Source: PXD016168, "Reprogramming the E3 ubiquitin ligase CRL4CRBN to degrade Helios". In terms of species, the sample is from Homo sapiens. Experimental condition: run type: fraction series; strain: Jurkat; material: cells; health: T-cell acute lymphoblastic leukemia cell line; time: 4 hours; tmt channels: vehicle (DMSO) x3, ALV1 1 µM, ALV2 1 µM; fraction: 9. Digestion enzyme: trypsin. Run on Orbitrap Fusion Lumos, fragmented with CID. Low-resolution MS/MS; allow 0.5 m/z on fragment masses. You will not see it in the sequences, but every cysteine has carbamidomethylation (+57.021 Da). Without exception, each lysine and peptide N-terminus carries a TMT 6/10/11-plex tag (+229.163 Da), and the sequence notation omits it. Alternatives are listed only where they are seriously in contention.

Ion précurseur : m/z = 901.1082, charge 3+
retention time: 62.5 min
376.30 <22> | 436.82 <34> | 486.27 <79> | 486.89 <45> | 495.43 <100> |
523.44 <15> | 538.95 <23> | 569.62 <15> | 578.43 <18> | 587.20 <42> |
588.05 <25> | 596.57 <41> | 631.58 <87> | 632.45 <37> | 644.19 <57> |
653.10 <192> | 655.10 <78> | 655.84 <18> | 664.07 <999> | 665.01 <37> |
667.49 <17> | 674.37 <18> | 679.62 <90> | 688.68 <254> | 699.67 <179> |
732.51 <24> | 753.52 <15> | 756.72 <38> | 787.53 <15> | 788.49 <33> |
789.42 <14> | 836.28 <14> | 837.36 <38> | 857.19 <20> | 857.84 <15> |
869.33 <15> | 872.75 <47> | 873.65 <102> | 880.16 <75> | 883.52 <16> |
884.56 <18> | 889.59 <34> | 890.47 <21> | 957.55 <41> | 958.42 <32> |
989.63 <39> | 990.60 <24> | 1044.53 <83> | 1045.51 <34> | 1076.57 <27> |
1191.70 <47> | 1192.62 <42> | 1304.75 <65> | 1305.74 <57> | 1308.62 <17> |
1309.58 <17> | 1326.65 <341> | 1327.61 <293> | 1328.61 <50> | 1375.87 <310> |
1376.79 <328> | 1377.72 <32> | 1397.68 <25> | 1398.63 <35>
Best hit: VSGSATGTVSDLAPGQSGM[Oxidation]DDM[Oxidation]K
Match probability: 99%
Modified residues: oxidation on M19 and oxidation on M22; Mass error: +1.5 ppm; Bonds covered: 9 of 22; Protein's organism: Homo sapiens; Order not shown by the fragments: V1-A5, G7-V9, P14-Q16, S17-M22
Matched peaks: 376.30 is y1+, 495.43 is b9++, 596.57 is b11++, 631.58 is b5+, 632.45 is b5+ iso1, 653.10 is b12++, 664.07 is y10++, 679.62 is b13-H2O++, 688.68 is b13++, 699.67 is y11++, 732.51 is b6+, 989.63 is b9+, 990.60 is b9+ iso1, 1044.53 is y7+, 1045.51 is y7+ iso1, 1076.57 is b10+, 1191.70 is b11+, 1192.62 is b11+ iso1, 1304.75 is b12+, 1305.74 is b12+ iso1, 1326.65 is y10+, 1327.61 is y10+ iso1, 1375.87 is b13+, 1376.79 is b13+ iso1, 1397.68 is y11+